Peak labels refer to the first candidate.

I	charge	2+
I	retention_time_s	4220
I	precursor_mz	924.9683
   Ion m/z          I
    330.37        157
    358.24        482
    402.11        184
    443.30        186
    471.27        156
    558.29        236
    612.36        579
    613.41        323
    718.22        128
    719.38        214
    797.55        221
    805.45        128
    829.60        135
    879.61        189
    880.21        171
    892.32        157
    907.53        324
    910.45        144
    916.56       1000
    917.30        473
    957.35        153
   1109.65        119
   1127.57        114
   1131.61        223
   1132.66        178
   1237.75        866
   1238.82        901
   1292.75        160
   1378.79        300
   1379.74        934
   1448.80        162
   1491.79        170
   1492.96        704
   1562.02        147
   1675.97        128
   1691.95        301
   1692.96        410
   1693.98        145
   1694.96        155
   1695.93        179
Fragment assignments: y(3) 402.11 | y(5) 612.36 | y(7) 797.55 | y(8) 957.35 | y(10) 1131.61 | y(12) 1378.79 | y(13) 1491.79 | b(1) 358.24 | b(2) 471.27 | b(3) 558.29 | b(4) 718.22 | b(5) 805.45 | b(6) 892.32 | b(8) 1109.65 | b(9) 1237.75 | a(1) 330.37 | a(2) 443.30 | y(10) isotope 1132.66
Call: [TMT6plex]-QISC[Carbamidomethyl]SSC[Carbamidomethyl]GQPILNR [99%]
Modified residues: a TMT 6/10/11-plex tag on the N-terminus, carbamidomethylation on C4 and carbamidomethylation on C7 | Calculated mass: 1847.9185 Da | Share of listed intensity explained: 38% | Backbone bonds with an ion: 10 of 13 | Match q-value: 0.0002 | Neutral mass: 1847.922 Da | Residues the ladder does not order: P10-I11, L12-R14

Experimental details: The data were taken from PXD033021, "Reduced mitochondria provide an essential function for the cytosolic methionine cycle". Sample organism: Paratrimastix pyriformis. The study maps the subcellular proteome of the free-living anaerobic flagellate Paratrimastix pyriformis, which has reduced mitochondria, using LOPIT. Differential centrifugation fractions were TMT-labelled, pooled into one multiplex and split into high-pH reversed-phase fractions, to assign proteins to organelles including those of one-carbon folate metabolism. Recorded for this sample: material: cells; tmt channels: differential centrifugation subcellular fractions (LOPIT). Cleaved with trypsin. The mass spectrometer used was Orbitrap Fusion, with CID as the fragmentation method. Expect fragment mass errors of up to 0.5 m/z.